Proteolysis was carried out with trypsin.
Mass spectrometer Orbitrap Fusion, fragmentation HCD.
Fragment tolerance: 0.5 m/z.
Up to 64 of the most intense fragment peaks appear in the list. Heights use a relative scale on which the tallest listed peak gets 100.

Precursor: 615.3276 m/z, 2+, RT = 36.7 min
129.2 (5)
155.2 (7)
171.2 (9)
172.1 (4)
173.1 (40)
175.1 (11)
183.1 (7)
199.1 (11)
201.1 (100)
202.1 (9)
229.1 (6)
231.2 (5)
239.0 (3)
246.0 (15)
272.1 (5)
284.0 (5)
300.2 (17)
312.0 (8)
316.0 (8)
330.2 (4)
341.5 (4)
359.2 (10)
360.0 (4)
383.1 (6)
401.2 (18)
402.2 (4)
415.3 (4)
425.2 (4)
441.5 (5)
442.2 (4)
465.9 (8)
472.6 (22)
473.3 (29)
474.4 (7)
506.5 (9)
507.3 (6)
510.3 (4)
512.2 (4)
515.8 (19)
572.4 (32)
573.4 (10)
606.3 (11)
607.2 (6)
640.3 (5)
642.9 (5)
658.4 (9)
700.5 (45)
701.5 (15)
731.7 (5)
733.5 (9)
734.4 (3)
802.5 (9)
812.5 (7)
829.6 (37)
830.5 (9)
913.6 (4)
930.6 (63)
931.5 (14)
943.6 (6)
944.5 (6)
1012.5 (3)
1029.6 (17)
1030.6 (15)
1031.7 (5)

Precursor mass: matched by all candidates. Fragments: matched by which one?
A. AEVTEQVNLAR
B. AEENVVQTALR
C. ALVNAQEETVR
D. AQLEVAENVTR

The answer is AEVTEQVNLAR, option A. Totals of matched b and y ions: 15 for A, 5 for B, 3 for C and 4 for D.

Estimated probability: 99%
Fragment matches: a2 (173.1) | y1 (175.1) | b2-H2O (183.1) | b2 (201.1) | y2-NH3 (229.1) | a3 (272.1) | b3 (300.2) | y3 (359.2) | b4 (401.2) | b4 iso1 (402.2) | y7^2 (415.3) | y8^2 (465.9) | y4 (473.3) | y4 iso1 (474.4) | y9-H2O^2 (506.5) | b5-H2O (512.2) | y5 (572.4) | y5 iso1 (573.4) | precursor-H2O^2 (606.3) | b6-H2O (640.3) | b6 (658.4) | y6 (700.5) | y6 iso1 (701.5) | y7-NH3 (812.5) | y7 (829.6) | y7 iso1 (830.5) | y8 (930.6) | y8 iso1 (931.5) | y9-NH3 (1012.5) | y9 (1029.6)